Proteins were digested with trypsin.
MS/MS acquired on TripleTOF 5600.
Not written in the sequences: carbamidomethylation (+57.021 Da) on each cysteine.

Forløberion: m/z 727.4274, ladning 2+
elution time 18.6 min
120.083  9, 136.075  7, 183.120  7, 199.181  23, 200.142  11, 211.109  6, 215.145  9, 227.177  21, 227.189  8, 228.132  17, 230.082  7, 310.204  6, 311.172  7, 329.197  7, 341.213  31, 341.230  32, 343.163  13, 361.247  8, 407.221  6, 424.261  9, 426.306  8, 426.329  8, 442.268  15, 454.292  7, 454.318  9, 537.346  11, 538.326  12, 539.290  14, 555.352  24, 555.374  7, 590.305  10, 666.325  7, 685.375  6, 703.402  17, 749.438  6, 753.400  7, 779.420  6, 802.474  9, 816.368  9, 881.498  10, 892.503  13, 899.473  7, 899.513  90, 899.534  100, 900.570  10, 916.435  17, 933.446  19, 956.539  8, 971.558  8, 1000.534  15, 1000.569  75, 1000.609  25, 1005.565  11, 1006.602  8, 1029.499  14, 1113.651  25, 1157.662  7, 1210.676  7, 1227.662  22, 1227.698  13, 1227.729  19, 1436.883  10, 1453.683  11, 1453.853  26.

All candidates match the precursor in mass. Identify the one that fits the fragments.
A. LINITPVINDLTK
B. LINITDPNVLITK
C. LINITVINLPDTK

Option: A; peptide: LINITPVINDLTK.

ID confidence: probable
What each peak is:
199.181,a2
227.177,b2
341.213,b3
343.163,IND internal
361.247,y3
442.268,INIT internal
537.346,b5-H2O
538.326,b5-NH3
555.352,b5
590.305,y5
685.375,y6-H2O
703.402,y6
802.474,y7
881.498,y8-H2O
899.513,y8
1000.569,y9
1113.651,y10
1210.676,y11-NH3
1227.698,y11